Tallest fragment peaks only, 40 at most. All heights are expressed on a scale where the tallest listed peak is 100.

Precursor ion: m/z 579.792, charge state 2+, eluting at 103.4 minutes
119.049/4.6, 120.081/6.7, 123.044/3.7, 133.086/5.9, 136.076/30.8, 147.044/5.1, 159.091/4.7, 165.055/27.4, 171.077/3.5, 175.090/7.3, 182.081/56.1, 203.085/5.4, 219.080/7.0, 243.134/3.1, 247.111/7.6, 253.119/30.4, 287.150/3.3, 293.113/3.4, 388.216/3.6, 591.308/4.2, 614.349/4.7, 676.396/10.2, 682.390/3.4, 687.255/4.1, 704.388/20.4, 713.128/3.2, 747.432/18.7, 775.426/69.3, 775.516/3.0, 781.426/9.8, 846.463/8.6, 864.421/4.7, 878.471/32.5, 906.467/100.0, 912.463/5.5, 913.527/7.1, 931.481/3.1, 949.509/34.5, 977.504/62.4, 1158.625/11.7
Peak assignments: 906.467 = b7 | 775.426 = b6 | 977.504 = b8 | 182.081 = y1 | 949.509 = a8 | 878.471 = a7 | 136.076 = immonium Y | 253.119 = y2 | 704.388 = b5 | 747.432 = a6 | 676.396 = a5 | 175.090 = int. AM-CO | 120.081 = immonium F | 203.085 = int. AM | 159.091 = immonium W | 591.308 = b4 | 388.216 = b6²⁺ | 287.150 = b2-NH3
Best hit: FRTWIAMAY, probability 0.99
Chemical formula: C56H79N13O12S | Backbone bonds with an ion: 5 of 8 | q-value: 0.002 | Source protein: E3 ubiquitin-protein ligase RNF213 (RNF213, Q63HN8) | Taxon: Homo sapiens | Precursor neutral mass: 1157.569 Da | Order taken from the database: F1-W4

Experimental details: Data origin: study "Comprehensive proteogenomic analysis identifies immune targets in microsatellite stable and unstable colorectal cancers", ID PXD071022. Origin (species): Homo sapiens. Undigested sample; no protease applied. Instrument for these spectra: Orbitrap Ascend.